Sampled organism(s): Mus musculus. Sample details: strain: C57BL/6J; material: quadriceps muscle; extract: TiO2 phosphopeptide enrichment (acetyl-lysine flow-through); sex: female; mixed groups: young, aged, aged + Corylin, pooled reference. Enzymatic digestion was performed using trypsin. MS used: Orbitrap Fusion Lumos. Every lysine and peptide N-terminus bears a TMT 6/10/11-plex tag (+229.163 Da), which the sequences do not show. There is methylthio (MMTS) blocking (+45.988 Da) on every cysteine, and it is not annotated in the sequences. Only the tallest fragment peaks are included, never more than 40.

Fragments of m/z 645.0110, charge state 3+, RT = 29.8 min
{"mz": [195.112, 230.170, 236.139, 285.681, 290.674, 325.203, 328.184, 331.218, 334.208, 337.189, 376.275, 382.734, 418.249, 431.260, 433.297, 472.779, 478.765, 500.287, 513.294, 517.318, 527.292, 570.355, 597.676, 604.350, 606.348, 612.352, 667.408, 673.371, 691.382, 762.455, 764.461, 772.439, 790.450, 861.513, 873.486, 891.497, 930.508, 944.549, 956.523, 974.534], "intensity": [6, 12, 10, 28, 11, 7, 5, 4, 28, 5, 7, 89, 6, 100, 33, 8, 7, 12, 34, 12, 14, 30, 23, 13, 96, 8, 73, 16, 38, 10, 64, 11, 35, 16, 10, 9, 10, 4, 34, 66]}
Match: TSVSSVTT(ph)PPPHGK [99%]
Mods: phosphorylation on T8; Calculated monoisotopic mass: 1932.0123 Da; Error: -0.6 ppm; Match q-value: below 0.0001; Neutral mass: 1932.011 Da
Marked peaks:
431.260,y6²⁺
382.734,y5²⁺
667.408,y4
974.534,b8-H3PO4
764.461,y5
691.382,b5
790.450,b6
433.297,y2
570.355,y3
285.681,y3²⁺
334.208,y4²⁺
861.513,y6
673.371,b5-H2O
604.350,b4
517.318,b3
230.170,intact tag
772.439,b6-H2O
762.455,a6
873.486,b7-H2O
891.497,b7
472.779,y7-H3PO4²⁺
612.352,prec-H3PO4³⁺
376.275,y1
418.249,b2
195.112,int. PP
944.549,y7-H3PO4
331.218,b1